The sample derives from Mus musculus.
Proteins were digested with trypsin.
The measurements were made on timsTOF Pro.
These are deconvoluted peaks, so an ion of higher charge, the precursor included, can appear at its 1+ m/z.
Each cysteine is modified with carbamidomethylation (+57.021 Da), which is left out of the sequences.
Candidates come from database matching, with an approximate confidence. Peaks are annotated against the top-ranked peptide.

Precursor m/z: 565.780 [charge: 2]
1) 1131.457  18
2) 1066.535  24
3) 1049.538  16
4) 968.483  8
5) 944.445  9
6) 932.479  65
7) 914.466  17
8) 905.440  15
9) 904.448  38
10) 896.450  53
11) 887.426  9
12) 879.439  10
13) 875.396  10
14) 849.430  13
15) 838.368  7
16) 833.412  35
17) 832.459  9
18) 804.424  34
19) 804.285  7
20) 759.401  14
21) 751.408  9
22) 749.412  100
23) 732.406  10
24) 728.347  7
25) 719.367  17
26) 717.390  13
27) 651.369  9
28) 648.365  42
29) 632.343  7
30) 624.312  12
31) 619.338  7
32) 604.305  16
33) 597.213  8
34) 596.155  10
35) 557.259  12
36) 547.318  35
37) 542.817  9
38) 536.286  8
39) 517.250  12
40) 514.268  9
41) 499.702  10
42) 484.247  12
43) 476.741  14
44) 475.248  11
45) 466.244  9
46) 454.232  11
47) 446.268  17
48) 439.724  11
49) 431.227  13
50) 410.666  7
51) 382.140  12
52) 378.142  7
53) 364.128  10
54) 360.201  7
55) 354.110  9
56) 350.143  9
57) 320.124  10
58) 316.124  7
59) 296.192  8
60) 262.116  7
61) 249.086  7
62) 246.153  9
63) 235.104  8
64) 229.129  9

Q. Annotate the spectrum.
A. y2 at 246.153, y4 at 446.268, y5 at 547.318, y6 at 648.365, y7 at 749.412, y8 at 896.450, y9^2 at 484.247, b2 at 235.104, b3 at 382.140, y2-17 at 229.129, y8-17 at 879.439, y8-18^2 at 439.724, y9-18^2 at 475.248, b3-18 at 364.128, precursor-17^2 at 557.259, internal AM(ox)T at 320.124

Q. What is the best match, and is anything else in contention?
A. YAM(ox)TTTLSAR
Match probability: 0.99
Runners-up: n/a

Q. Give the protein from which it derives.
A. MYG1 exonuclease (Myg1, Q9JK81), residues 188 to 197.

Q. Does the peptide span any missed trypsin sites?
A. None.

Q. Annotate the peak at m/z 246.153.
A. m/z 246.153 is identified as y2, representing the last 2 residues (AR), charge 1+.

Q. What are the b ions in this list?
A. b2 and b3.